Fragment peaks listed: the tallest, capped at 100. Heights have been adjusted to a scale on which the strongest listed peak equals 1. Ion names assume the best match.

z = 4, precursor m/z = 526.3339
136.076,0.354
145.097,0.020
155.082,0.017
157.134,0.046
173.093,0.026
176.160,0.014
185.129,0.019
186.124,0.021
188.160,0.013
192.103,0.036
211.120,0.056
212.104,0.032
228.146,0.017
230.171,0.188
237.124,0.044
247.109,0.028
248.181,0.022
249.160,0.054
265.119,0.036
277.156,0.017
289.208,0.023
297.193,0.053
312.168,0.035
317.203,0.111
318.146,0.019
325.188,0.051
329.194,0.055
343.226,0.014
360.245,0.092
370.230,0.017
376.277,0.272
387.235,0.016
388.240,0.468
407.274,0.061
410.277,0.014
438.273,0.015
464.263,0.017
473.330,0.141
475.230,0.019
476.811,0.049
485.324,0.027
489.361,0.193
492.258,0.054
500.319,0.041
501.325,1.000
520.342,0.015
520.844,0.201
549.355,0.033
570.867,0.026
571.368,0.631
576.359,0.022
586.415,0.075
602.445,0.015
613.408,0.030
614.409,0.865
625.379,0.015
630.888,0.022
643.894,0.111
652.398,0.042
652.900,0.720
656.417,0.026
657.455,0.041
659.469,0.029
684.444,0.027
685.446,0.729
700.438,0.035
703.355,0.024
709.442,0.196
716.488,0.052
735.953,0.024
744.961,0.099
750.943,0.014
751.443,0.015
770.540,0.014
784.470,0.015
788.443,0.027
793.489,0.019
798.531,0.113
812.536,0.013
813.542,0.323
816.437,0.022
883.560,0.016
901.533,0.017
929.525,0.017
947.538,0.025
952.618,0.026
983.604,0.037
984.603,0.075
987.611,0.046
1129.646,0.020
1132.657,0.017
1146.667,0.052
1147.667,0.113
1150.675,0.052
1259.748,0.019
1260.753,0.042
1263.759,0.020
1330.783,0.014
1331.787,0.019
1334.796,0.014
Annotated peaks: {"136.076": "Imm-Y", "145.097": "int. TA-28", "155.082": "int. PG", "157.134": "int. AL-28", "173.093": "int. TA", "185.129": "int. AL", "212.104": "int. PGG", "228.146": "int. AR", "230.171": "intact tag", "237.124": "int. YT-28", "247.109": "int. YT-18", "249.160": "int. LY-28", "265.119": "int. YT", "277.156": "int. LY", "289.208": "a1", "317.203": "b1", "325.188": "int. PGGI", "329.194": "int. TAR", "360.245": "a2", "370.230": "b2-18", "376.277": "y1", "388.240": "b2", "407.274": "y6^2", "438.273": "int. PGGIL", "473.330": "a3", "476.811": "y7-17^2", "485.324": "y7^2", "489.361": "y2", "492.258": "int. YTAR", "501.325": "b3", "520.844": "y8^2", "571.368": "y9^2", "586.415": "a4", "602.445": "y3", "614.409": "b4", "643.894": "y10-18^2", "652.900": "y10^2", "657.455": "a5", "659.469": "y4", "685.446": "b5", "700.438": "y11-18^2", "709.442": "y11^2", "716.488": "y5", "735.953": "y12-18^2", "744.961": "y12^2", "750.943": "b13^2", "751.443": "b13^2+i", "770.540": "a6", "798.531": "b6", "813.542": "y6", "952.618": "y7-17"}
First choice: [+229.1629]-SALLALYTARPGGILK[+229.1629] [secure]
PTMs: a TMT 6/10/11-plex tag on the N-terminus and a TMT 6/10/11-plex tag on K16
Precursor error: +1.7 ppm
Protein: Inositol polyphosphate 4-phosphatase type II (INPP4B, O15327)
Residues: 468-483
Protein's organism: Homo sapiens
Order not shown by the fragments: none

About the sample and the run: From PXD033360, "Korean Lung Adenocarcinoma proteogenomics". Taxon: Homo sapiens. Protease for the digest: trypsin. Run on Q Exactive, fragmented with HCD.